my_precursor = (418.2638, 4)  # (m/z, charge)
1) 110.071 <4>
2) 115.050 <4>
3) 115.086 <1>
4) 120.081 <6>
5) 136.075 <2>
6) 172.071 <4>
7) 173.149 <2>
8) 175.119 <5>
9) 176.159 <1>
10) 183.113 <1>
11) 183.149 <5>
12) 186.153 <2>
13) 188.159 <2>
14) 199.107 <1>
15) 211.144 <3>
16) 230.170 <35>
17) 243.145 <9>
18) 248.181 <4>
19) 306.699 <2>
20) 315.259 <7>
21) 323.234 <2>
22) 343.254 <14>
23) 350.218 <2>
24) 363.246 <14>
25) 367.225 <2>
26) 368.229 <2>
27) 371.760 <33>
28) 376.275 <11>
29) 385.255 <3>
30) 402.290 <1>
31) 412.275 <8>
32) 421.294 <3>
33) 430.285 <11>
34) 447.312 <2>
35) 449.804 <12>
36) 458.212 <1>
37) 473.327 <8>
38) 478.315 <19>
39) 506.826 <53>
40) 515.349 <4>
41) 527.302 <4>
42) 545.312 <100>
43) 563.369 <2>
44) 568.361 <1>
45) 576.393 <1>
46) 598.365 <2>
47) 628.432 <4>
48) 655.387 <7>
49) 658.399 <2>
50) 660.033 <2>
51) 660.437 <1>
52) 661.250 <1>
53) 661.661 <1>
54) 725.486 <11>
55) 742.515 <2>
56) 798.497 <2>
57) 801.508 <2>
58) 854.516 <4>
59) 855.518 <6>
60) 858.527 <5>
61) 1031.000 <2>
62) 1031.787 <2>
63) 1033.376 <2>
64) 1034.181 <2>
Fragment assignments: 376.275 (y1 +K(tmt)), 323.234 (y3++ +LR), 742.515 (y4 +P), 371.760 (y4++), 421.294 (y5++ +V), 449.804 (y6++ +G), 478.315 (y7++ +G), 506.826 (y8++ +G), 563.369 (y9++ +L), 343.254 (b1 +(tmt)-I), 430.285 (b2 +S), 545.312 (b3 +D), 658.399 (b4 +L), 515.349 (y2-NH3), 628.432 (y3-NH3), 725.486 (y4-NH3), 363.246 (y4-NH3++), 655.387 (y11-H2O++), 412.275 (b2-H2O), 527.302 (b3-H2O), 315.259 (a1), 402.290 (a2), 115.050 (internal-GG), 172.071 (internal-GGG), 183.149 (internal-PL-CO), 211.144 (internal-PL), 230.170 (tag ion)
Sequence: (tmt)-ISDLGGGVPLRK(tmt) (near certain)
Formula: C69[13C]8H134N18[15N]2O20; Precursor mass error: -1.9 ppm; Bonds covered: 10 of 11; Protein match: [Pyruvate dehydrogenase (acetyl-transferring)] kinase isozyme 3, mitochondrial (Pdk3, Q922H2); Residues: 285-296; Organism: Mus musculus; Neutral mass: 1669.026 Da; Order not shown by the fragments: L10-R11

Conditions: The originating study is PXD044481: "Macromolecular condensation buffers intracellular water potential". The sample is from Mus musculus. Primary mouse lung fibroblasts were adapted for two weeks to different temperatures and medium osmolarities to study proteome and phosphoproteome adaptation to changes in water potential. Ten samples (five conditions in duplicate) were TMT-labelled, pooled and fractionated. Proteolytic enzyme: trypsin. MS/MS on Q Exactive, fragmentation by HCD.